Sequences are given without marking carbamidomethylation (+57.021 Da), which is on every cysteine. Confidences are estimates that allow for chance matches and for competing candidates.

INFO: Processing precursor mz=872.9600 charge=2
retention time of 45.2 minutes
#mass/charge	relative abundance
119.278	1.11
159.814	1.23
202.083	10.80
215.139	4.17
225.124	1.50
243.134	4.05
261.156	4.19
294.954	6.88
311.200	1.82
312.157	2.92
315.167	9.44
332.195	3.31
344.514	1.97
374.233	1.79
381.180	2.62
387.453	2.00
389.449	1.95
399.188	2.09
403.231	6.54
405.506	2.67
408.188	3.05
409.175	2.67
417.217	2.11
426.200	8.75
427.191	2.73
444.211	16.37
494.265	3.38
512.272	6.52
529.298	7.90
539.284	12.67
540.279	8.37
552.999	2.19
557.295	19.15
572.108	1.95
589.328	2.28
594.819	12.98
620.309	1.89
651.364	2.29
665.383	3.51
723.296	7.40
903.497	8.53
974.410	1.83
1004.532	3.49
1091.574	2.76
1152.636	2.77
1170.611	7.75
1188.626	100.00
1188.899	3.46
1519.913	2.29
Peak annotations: y_3 = 261.156; y_4 = 332.195; y_5 = 403.231; y_7 = 589.328; y_11 = 903.497; y_12 = 1004.532; y_13 = 1091.574; y_14 = 1188.626; y_14²⁺ = 594.819; y_15²⁺ = 651.364; b_2 = 243.134; b_4 = 444.211; b_5 = 557.295; y_4-NH3 = 315.167; y_12-NH3²⁺ = 494.265; y_14-H2O = 1170.611; b_2-H2O = 225.124; b_3-H2O = 312.157; b_4-H2O = 426.200; b_5-H2O = 539.284; a_2 = 215.139; a_5 = 529.298; internal SN = 202.083
Possible sequences: {"ELSNLPSTGGSLSVAAGGK": "99%"}
Modifications: none; Theoretical neutral mass: 1743.9003 Da; Error: +3.0 ppm; Share of listed intensity explained: 76%

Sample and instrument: Origin (species): Homo sapiens. Acquired with HCD fragmentation.